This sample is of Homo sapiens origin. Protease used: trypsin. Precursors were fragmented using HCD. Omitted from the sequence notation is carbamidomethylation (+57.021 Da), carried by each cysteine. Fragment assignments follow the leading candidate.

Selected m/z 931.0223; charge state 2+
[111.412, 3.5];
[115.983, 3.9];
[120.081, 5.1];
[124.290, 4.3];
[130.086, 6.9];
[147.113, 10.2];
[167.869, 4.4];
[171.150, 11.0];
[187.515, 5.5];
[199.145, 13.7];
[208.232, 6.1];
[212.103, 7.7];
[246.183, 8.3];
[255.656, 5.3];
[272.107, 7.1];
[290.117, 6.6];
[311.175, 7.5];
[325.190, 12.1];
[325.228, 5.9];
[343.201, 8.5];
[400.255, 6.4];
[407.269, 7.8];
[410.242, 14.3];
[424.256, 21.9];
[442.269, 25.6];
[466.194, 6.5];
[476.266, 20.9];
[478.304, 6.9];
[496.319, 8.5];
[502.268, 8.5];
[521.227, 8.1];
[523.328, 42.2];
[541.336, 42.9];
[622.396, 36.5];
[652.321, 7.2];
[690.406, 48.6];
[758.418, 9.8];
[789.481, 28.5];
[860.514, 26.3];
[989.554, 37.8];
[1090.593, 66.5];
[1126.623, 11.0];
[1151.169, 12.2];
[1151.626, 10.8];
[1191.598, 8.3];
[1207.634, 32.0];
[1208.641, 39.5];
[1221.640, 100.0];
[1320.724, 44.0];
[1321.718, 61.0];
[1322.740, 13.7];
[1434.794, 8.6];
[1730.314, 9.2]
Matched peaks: y1 +K 147.113 | y2 +V 246.183 | y4 +TE 476.266 | y6 +TL 690.406 | y7 +V 789.481 | y8 +A 860.514 | y9 +E 989.554 | y10 +T 1090.593 | y11 +M 1221.640 | y12 +V 1320.724 | b2 +VV 199.145 | b6 541.336 | y1-17 130.086 | b5-18 410.242 | b6-18 523.328 | b7-18 622.396 | a2 171.150 | int AGTL 343.201 | y12 isotope 1321.718
Proposed peptide: VVAGTLVMTEAVTLTEVK
Confidence in the match: confident, 99%
Close rivals: nothing close
Mods: none
Molecular formula: C82H145N19O27S
Theoretical neutral mass: 1860.0278 Da
Mass error: +1.2 ppm
Explained intensity: 64%
From protein: Armadillo repeat-containing X-linked protein 4 (ARMCX4, Q5H9R4)
Residues: 119-136
Protein's organism: Homo sapiens
Neutral mass: 1860.030 Da